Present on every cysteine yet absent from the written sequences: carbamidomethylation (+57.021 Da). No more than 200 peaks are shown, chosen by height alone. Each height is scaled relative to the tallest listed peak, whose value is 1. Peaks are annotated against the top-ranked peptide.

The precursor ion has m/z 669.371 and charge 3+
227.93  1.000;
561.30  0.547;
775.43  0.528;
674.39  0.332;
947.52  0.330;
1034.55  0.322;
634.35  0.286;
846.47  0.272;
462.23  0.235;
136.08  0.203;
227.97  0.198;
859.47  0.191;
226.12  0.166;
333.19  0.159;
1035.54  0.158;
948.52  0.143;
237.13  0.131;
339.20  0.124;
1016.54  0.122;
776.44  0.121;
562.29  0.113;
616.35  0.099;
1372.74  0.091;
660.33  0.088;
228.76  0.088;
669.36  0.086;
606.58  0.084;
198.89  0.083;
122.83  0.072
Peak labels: 333.19 (y3 +ASR), 462.23 (y4 +E), 561.30 (y5 +V), 674.39 (y6 +L), 775.43 (y7 +T), 846.47 (y8 +A), 947.52 (y9 +T), 1034.55 (y10 +S), 1372.74 (y13 +PQI), 634.35 (b5), 859.47 (b7 +PQ), 1016.54 (y10-H2O), 616.35 (b5-H2O), 237.13 (a2), 226.12 (PQ internal), 339.20 (IPQ internal), 136.08 (immonium Y), 776.44 (y7 M+1), 948.52 (y9 M+1)
Candidate: YTQKIPQISTATLVEASR
Assignment confidence: 0.99
Runners-up: nothing close
Mods: none | Elemental formula: C88H148N24O29 | Bonds covered: 10 of 17 | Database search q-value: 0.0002 | Neutral mass: 2005.091 Da

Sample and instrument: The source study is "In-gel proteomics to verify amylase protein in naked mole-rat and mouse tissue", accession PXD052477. Species in the dataset: Mus musculus and Heterocephalus glaber. Recorded for this sample: extract: in-gel tryptic digest. Protease for the digest: trypsin. Instrument: Orbitrap Exploris 480; fragmentation: HCD.